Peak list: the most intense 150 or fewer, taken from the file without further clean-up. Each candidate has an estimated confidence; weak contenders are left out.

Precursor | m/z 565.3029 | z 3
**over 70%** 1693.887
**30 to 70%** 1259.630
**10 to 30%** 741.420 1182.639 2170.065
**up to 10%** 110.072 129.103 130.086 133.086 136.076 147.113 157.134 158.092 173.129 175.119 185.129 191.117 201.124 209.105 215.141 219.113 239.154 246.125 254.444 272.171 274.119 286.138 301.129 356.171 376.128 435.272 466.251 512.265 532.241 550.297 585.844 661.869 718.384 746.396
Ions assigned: [(158.09, "y1-NH3"), (175.12, "y1"), (435.27, "y3"), (512.27, "b4"), (550.30, "y4"), (718.38, "y6"), (1182.64, "y10"), (1259.63, "b11"), (1693.89, "prec")]
Rank 1: C(pyrocam)LVRPRPNPADFLR (low)

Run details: Origin (species): Chlamydomonas reinhardtii. Sample details: material: cells, membrane-enriched pellet; treatment: UV-B; time: 16 h; medium: High Salt Medium. Digestion enzyme: trypsin. The mass spectrometer was Q Exactive HF.